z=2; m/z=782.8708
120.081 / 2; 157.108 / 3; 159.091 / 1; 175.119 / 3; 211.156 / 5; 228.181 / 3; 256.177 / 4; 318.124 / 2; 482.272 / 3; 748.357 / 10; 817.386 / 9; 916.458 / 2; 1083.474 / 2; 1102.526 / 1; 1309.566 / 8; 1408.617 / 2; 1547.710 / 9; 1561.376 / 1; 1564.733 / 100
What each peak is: precursor at 1564.733; y5 at 748.357; b7 at 817.386; y10 at 1309.566; b2 at 256.177; y1 at 175.119; b4 at 482.272; a2 at 228.181; y1-H2O at 157.108; y8 at 1083.474; b8 at 916.458; y2-NH3 at 318.124; W immonium at 159.091; b9 at 1102.526
Hits:
  RVPEYGDVWQC(+57.02)R - 0.99
Molecular formula: C68H101N21O20S | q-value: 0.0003 | Peptide ends: one end was not made by the enzyme

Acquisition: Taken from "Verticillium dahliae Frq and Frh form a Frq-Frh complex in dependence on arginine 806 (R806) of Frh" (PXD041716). The sample is from Verticillium dahliae JR2. The protease here was trypsin. Acquisition was done on Q Exactive HF. Charge deconvolution was applied to those fragments whose charge was readable.